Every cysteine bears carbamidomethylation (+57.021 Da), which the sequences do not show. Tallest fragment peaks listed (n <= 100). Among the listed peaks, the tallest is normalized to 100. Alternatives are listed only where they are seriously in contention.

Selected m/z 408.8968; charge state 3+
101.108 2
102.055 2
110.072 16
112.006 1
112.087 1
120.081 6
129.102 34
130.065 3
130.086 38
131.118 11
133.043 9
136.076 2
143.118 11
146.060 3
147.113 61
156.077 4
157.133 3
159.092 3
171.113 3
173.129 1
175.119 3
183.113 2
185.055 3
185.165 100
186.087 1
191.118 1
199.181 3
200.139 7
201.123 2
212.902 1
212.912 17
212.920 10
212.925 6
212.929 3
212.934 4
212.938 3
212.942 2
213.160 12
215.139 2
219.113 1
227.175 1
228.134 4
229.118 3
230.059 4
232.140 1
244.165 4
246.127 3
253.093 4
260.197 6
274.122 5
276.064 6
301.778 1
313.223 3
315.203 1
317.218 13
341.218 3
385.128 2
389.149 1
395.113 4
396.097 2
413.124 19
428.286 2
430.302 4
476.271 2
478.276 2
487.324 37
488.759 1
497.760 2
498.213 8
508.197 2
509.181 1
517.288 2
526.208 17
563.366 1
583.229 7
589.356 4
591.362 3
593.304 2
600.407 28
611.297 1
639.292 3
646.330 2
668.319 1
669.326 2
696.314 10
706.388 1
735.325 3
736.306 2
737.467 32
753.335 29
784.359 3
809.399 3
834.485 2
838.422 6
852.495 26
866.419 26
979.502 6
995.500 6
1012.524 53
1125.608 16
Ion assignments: y1 +K = 147.11, y2 +I = 260.20, y3 +G = 317.22, y4 +L = 430.30, y5 +G = 487.32, y5^2+ = 244.17, y6 +L = 600.41, y7 +H = 737.47, y8 +D = 852.50, y9 +C = 1012.52, y10 +I = 1125.61, b2 +VI = 213.16, y1-18 = 129.10, y1-17 = 130.09, y8-18 = 834.49, y9-17 = 995.50, y9-18^2+ = 497.76, a2 = 185.17, LG-28 internal = 143.12, LG internal = 171.11, GLG internal = 228.13, IC-28 internal = 246.13, DH internal = 253.09, IC internal = 274.12, CD internal = 276.06, LGLG internal = 341.22, ICD internal = 389.15, CDH internal = 413.12, ICDH internal = 526.21, imm(K) = 101.11, imm(H) = 110.07, imm(C(cam)) = 133.04
Sequence: VICDHLGLGIK (0.99)
Chemical formula: C54H93N15O15S; Monoisotopic mass: 1223.6696 Da; Share of listed intensity explained: 68%; Cleavages seen: 10 of 10

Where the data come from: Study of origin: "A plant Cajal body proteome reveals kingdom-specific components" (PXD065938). The sample material stems from Nicotiana benthamiana. The sample: material: leaf; extract: streptavidin-enriched biotinylated proteins; treatment: biotin labelling; method: Q Exactive HF, top7; pooled peak list. Proteolysis was carried out with trypsin. Charge deconvolution was applied to those fragments whose charge was readable.